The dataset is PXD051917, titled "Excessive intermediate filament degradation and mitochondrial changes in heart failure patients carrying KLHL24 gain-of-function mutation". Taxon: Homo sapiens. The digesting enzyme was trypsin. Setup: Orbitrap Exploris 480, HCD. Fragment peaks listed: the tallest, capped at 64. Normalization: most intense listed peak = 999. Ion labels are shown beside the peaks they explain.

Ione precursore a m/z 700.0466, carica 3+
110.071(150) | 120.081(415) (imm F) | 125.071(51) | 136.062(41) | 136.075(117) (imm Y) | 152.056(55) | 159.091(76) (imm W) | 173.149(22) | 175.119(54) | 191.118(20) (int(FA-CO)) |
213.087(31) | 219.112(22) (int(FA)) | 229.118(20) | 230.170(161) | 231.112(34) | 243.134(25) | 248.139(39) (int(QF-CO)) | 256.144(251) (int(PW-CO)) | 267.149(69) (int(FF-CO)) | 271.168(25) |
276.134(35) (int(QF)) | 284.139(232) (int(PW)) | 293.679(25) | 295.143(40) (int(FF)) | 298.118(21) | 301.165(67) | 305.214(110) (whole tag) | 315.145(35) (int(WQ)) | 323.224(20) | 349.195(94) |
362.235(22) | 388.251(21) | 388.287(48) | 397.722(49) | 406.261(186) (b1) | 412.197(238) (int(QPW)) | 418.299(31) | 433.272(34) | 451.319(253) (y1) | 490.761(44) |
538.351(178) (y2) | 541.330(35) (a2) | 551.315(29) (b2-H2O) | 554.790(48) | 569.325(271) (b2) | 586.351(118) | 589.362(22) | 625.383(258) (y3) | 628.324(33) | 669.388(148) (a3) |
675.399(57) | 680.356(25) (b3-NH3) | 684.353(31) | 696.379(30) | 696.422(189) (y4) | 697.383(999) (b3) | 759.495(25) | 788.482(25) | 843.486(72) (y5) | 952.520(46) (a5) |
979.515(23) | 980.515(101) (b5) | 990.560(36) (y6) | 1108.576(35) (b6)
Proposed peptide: [+304.2071]-TYQPWQFFASSK[+304.2071]
Confidence: near certain
PTMs: a TMTpro tag on the N-terminus and a TMTpro tag on K12
Molecular formula: C88[13C]14H146N18[15N]4O25
Monoisotopic mass: 2097.1181 Da
Error: -0.0 ppm
Matched intensity: 75%
Protein's organism: Homo sapiens
Measured neutral mass: 2097.118 Da